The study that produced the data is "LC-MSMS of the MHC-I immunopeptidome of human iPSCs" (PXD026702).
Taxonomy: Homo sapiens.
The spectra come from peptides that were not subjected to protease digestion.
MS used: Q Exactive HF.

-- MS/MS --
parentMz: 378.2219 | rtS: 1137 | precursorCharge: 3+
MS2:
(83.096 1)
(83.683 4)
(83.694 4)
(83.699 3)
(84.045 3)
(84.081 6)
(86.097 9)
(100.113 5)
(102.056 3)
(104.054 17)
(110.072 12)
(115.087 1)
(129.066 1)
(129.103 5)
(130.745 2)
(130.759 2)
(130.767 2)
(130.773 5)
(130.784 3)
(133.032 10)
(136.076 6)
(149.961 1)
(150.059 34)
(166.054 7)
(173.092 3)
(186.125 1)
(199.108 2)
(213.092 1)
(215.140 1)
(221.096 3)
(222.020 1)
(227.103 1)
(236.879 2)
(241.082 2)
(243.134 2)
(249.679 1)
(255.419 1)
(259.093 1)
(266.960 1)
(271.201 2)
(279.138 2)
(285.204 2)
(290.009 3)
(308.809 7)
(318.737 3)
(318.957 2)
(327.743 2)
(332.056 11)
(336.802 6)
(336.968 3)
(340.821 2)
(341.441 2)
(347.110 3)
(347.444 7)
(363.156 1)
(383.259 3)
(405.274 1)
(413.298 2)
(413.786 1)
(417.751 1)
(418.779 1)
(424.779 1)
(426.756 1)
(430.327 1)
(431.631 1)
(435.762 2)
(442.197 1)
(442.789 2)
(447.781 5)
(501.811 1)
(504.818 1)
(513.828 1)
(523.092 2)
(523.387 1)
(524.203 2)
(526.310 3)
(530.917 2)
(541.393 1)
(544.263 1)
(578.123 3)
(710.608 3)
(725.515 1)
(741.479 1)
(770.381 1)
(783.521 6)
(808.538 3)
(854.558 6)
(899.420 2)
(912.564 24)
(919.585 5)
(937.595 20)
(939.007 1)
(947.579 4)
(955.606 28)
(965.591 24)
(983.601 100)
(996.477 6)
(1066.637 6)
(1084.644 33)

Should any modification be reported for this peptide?
No, none.

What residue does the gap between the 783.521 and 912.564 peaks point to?
The step is 129.043; glutamate (E) has residue mass 129.043 and matches it.

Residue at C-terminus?
Methionine, written M.

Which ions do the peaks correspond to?
983.60 b8, 150.06 y1, 955.61 a8, 912.56 b7, 965.59 b8-H2O, 104.05 imm(M), 86.10 imm(L/I), 783.52 b6, 84.08 imm(K-NH3), 447.78 b7-H2O²⁺, 102.06 imm(E), 318.74 b5-H2O²⁺, 84.05 imm(E-H2O), 383.26 b6-H2O²⁺, 221.10 y2, 327.74 b5²⁺, 413.30 b3, 271.20 b4²⁺, 243.13 int(IE), 241.08 int(EE-H2O), 285.20 b2, 259.09 int(EE), 215.14 int(IE-CO), 541.39 b4, 523.39 b4-H2O

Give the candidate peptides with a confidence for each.
RKKKIEEAM
Certainty: 0.99
Further peaks fit a co-eluting peptide: HPEEDHRTI (3+), giving 526.31 y4, 770.38 y6, 899.42 y7, 996.48 y8